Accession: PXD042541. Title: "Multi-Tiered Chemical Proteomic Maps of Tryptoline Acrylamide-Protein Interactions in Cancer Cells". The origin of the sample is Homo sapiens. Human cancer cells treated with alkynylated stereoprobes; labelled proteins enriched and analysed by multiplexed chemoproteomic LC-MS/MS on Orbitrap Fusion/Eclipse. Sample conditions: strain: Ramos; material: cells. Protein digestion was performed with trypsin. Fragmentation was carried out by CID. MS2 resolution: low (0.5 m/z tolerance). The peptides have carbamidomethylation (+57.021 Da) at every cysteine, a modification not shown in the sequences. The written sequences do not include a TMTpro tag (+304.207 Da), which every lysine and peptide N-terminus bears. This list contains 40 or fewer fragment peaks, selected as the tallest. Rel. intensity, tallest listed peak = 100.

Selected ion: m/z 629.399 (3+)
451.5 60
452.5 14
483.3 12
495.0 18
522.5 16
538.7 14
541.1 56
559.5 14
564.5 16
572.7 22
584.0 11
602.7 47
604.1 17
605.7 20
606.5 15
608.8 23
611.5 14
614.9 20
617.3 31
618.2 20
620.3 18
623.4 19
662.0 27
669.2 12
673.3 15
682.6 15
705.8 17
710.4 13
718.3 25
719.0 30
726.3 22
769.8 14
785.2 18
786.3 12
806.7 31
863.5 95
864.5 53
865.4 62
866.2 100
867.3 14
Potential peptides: {"LKDDEILK": 0.90}
Matched intensity: 21% | Bonds covered: 4 of 7 | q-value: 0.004 | Neutral mass: 1885.175 Da | Order not fixed by the main ion series: L1-D4
Fragment annotation:
y1 451.5
y2 564.5
y4 806.7
b4++ 541.1
b5++ 605.7
b6++ 662.0
y1 iso1 452.5